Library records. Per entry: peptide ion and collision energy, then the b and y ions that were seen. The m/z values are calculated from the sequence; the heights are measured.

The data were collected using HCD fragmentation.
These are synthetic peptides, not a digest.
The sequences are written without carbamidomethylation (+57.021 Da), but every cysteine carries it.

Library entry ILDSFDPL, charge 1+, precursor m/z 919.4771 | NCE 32
mass=227.175, height=35.0 b2
mass=229.155, height=100.0 y2
mass=342.202, height=39.0 b3
mass=344.182, height=24.0 y3
mass=429.234, height=17.0 b4
mass=576.303, height=5.0 b5
mass=691.330, height=30.0 b6
mass=788.383, height=1.0 b7

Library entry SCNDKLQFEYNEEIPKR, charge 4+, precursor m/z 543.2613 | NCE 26
mass=175.119, height=4.0 y1
mass=200.637, height=6.0 y3 2+
mass=248.070, height=29.0 b2
mass=257.179, height=6.0 y4 2+
mass=303.214, height=1.0 y2
mass=321.700, height=4.0 y5 2+
mass=359.663, height=2.0 b6 2+
mass=362.113, height=1.0 b3
mass=386.222, height=3.0 y6 2+
mass=400.267, height=40.0 y3
mass=423.692, height=7.0 b7 2+
mass=442.223, height=4.0 y10 3+
mass=443.243, height=8.0 y7 2+
mass=477.140, height=3.0 b4
mass=497.227, height=2.0 b8 2+
mass=513.351, height=11.0 y4
mass=524.775, height=29.0 y8 2+
mass=561.748, height=3.0 b9 2+
mass=565.302, height=6.0 y13 3+
mass=589.296, height=19.0 y9 2+
mass=603.644, height=14.0 y14 3+
mass=605.235, height=3.0 b5
mass=641.658, height=100.0 y15 3+
mass=643.280, height=2.0 b10 2+
mass=662.830, height=39.0 y10 2+
mass=695.002, height=10.0 y16 3+
mass=700.301, height=4.0 b11 2+
mass=726.859, height=6.0 y11 2+
mass=764.822, height=5.0 b12 2+
mass=771.436, height=6.0 y6
mass=783.402, height=5.0 y12 2+
mass=829.344, height=2.0 b13 2+
mass=846.377, height=5.0 b7
mass=885.479, height=5.0 y7
mass=993.446, height=1.0 b8
mass=1048.542, height=3.0 y8
mass=1122.488, height=1.0 b9

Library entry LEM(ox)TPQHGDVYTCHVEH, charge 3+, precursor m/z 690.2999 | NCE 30
mass=156.077, height=55.0 y1
mass=243.134, height=71.0 b2
mass=285.119, height=26.0 y2
mass=384.188, height=10.0 y3
mass=390.169, height=20.0 b3
mass=391.666, height=12.0 y6 2+
mass=473.198, height=19.0 y7 2+
mass=491.217, height=9.0 b4
mass=513.221, height=7.0 b9 2+
mass=521.247, height=19.0 y4
mass=522.732, height=8.0 y8 2+
mass=562.756, height=7.0 b10 2+
mass=608.756, height=10.0 y10 2+
mass=677.286, height=36.0 y11 2+
mass=681.277, height=28.0 y5
mass=782.325, height=28.0 y6
mass=789.841, height=100.0 y13 2+
mass=840.365, height=44.0 y14 2+
mass=843.356, height=8.0 b14 2+
mass=913.883, height=83.0 y15 2+
mass=945.388, height=20.0 y7
mass=978.404, height=27.0 y16 2+
mass=1025.436, height=16.0 b9
mass=1044.457, height=11.0 y8
mass=1216.505, height=19.0 y10
mass=1353.564, height=10.0 y11

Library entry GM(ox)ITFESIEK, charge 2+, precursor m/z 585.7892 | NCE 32
mass=147.113, height=9.0 y1
mass=205.064, height=100.0 b2
mass=276.155, height=14.0 y2
mass=318.148, height=8.0 b3
mass=389.239, height=7.0 y3
mass=419.196, height=5.0 b4
mass=476.271, height=21.0 y4
mass=605.314, height=13.0 y5
mass=752.383, height=30.0 y6
mass=853.430, height=60.0 y7
mass=966.514, height=43.0 y8

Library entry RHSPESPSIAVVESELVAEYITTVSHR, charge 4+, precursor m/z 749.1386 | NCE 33
mass=175.119, height=45.0 y1
mass=232.114, height=2.0 b6 3+
mass=294.167, height=11.0 b2
mass=312.178, height=5.0 y2
mass=347.667, height=6.0 b6 2+
mass=381.199, height=15.0 b3
mass=396.193, height=6.0 b7 2+
mass=399.210, height=34.0 y3
mass=439.709, height=44.0 b8 2+
mass=496.251, height=34.0 b9 2+
mass=498.278, height=15.0 y4
mass=531.770, height=93.0 b10 2+
mass=581.304, height=30.0 b11 2+
mass=588.804, height=5.0 y10 2+
mass=599.326, height=25.0 y5
mass=607.295, height=23.0 b5
mass=638.338, height=7.0 y11 2+
mass=668.353, height=4.0 y18 3+
mass=673.344, height=5.0 b19 3+
mass=694.327, height=37.0 b6
mass=694.880, height=10.0 y12 2+
mass=700.374, height=73.0 y6
mass=738.876, height=5.0 b14 2+
mass=796.420, height=7.0 y22 3+
mass=802.918, height=12.0 y14 2+
mass=813.458, height=44.0 y7
mass=839.434, height=5.0 y23 3+
mass=859.939, height=9.0 b16 2+
mass=867.439, height=29.0 y15 2+
mass=878.411, height=56.0 b8
mass=916.973, height=13.0 y16 2+
mass=944.992, height=6.0 b18 2+
mass=946.482, height=7.0 y26 3+
mass=966.507, height=11.0 y17 2+
mass=976.521, height=49.0 y8
mass=991.496, height=20.0 b9
mass=1002.026, height=6.0 y18 2+
mass=1062.533, height=45.0 b10
mass=1105.564, height=38.0 y9
mass=1161.601, height=15.0 b11
mass=1176.601, height=100.0 y10
mass=1275.669, height=33.0 y11
mass=1388.753, height=5.0 y12

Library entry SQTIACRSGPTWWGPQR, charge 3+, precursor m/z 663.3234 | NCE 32
mass=175.119, height=4.0 y1
mass=216.098, height=28.0 b2
mass=317.146, height=10.0 b3
mass=400.230, height=3.0 y3
mass=457.252, height=17.0 y4
mass=514.259, height=1.0 y8 2+
mass=643.331, height=17.0 y5
mass=664.336, height=5.0 y11 2+
mass=744.352, height=15.0 y12 2+
mass=779.870, height=60.0 y13 2+
mass=829.410, height=6.0 y6
mass=836.412, height=36.0 y14 2+
mass=886.936, height=100.0 y15 2+
mass=930.458, height=1.0 y7
mass=961.452, height=1.0 b9
mass=1027.511, height=1.0 y8
mass=1084.532, height=2.0 y9
mass=1159.552, height=1.0 b11
mass=1171.564, height=4.0 y10

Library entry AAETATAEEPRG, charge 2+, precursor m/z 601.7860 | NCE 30
mass=143.081, height=38.0 b2
mass=272.124, height=20.0 b3
mass=329.193, height=42.0 y3
mass=329.661, height=1.0 y6 2+
mass=373.172, height=18.0 b4
mass=380.185, height=5.0 y7 2+
mass=415.704, height=2.0 y8 2+
mass=444.209, height=10.0 b5
mass=458.236, height=21.0 y4
mass=466.228, height=2.0 y9 2+
mass=545.257, height=3.0 b6
mass=587.278, height=38.0 y5
mass=658.315, height=51.0 y6
mass=759.363, height=100.0 y7
mass=830.400, height=53.0 y8
mass=931.448, height=47.0 y9
mass=1060.491, height=10.0 y10